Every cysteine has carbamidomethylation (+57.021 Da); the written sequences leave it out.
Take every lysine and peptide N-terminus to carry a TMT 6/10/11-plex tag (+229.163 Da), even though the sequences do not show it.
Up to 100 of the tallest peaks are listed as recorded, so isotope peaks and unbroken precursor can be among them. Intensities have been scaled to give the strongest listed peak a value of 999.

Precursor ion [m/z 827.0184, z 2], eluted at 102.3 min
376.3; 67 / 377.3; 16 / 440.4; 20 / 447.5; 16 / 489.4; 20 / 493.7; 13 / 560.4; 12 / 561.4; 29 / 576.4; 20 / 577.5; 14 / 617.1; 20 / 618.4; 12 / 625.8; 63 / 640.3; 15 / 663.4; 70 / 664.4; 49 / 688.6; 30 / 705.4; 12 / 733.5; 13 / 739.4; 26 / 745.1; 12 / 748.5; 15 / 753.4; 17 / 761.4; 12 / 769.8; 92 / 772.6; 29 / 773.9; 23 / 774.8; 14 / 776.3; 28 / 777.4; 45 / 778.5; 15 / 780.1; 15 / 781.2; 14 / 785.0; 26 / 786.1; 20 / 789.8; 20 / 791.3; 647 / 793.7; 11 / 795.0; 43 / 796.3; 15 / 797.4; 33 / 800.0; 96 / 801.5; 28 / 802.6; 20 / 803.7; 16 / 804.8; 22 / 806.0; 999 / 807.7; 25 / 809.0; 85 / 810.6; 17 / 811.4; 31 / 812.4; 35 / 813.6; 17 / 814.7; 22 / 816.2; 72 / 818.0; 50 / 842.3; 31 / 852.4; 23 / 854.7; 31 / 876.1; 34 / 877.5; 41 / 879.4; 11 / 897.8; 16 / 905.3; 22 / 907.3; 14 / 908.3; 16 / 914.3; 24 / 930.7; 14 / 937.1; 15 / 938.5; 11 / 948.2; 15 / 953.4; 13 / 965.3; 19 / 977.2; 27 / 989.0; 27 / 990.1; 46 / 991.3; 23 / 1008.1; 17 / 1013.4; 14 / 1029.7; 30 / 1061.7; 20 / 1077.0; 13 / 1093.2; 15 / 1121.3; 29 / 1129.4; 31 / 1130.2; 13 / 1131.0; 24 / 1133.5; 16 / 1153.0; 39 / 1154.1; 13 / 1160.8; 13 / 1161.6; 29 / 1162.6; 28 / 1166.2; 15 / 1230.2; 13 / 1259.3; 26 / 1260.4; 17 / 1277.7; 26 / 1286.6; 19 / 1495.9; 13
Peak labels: 376.3 y1 +K, 688.6 y4 +QIA, 801.5 y5 +L, 739.4 b4, 852.4 b5 +L, 1277.7 b9, 818.0 prec-H2O 2+, 377.3 y1 M+1
First choice: HCIVLLQIAK (0.90)
Modified residues: only the fixed ones
Molecular formula: C70[13C]8H135N17[15N]2O17S
Calculated mass: 1652.0213 Da
Precursor mass error: +0.6 ppm
Backbone bonds with an ion: 4 of 9
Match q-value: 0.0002
Taxon: Homo sapiens

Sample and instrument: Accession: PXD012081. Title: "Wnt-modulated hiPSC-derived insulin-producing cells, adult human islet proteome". Origin (species): Homo sapiens. Sample conditions: run type: fraction series; material: hiPSC-derived pancreatic endocrine cells and adult pancreatic islets (mixed in TMT pool); extract: basic pH reversed-phase peptide fraction. Digestion of the proteins employed trypsin. The instrument in this experiment was Orbitrap Fusion; ions were fragmented by CID. Expect fragment mass errors of up to 0.5 m/z.